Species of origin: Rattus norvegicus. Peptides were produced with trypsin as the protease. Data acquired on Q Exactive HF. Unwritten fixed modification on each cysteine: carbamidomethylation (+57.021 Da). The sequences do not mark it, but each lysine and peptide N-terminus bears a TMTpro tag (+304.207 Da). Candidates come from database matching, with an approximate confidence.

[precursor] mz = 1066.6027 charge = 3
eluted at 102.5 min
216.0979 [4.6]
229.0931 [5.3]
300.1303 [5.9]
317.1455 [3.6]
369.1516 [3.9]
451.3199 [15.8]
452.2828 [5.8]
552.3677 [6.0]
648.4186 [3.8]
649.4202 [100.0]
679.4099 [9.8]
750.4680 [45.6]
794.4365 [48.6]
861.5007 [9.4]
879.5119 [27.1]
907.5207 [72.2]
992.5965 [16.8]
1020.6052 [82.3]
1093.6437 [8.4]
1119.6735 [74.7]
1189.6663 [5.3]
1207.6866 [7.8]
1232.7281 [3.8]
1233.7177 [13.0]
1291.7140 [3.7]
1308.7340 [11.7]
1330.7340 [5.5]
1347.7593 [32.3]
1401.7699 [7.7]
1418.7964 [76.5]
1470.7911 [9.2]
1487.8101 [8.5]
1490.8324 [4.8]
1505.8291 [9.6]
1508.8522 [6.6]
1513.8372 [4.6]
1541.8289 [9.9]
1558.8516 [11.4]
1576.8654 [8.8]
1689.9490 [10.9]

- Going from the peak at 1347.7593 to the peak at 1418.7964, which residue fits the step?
  Here the gap is 71.0371, a match for alanine (A) with its residue mass of 71.0371.

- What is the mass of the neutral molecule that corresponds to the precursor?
  Applying (m/z − 1.00728) × 3 yields 3196.786 Da.

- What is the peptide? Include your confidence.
  FGGIDILVNNASAISLTNTLETPTK
ID confidence: 99%
Runners-up: none

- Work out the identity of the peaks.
  internal TN	216.0979
internal NN	229.0931
internal NNA	300.1303
internal TNT	317.1455
y(1)	451.3199
b(1)	452.2828
y(2)	552.3677
y(3)	649.4202
b(4)	679.4099
y(4)	750.4680
b(5)	794.4365
y(5)-18	861.5007
y(5)	879.5119
b(6)	907.5207
y(6)	992.5965
b(7)	1020.6052
y(7)	1093.6437
b(8)	1119.6735
y(8)-18	1189.6663
y(8)	1207.6866
b(9)	1233.7177
y(9)-17	1291.7140
y(9)	1308.7340
b(10)-17	1330.7340
b(10)	1347.7593
b(11)-17	1401.7699
b(11)	1418.7964
b(12)-18	1487.8101
y(11)-18	1490.8324
b(12)	1505.8291
y(11)	1508.8522
b(13)-18	1558.8516
b(13)	1576.8654
b(14)	1689.9490

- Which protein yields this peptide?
  Hydroxysteroid dehydrogenase-like protein 2 (Hsdl2, Q4V8F9), residues 92 to 116.

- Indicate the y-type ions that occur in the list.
  y1, y2, y3, y4, y5, y6, y7, y8, y9 and y11.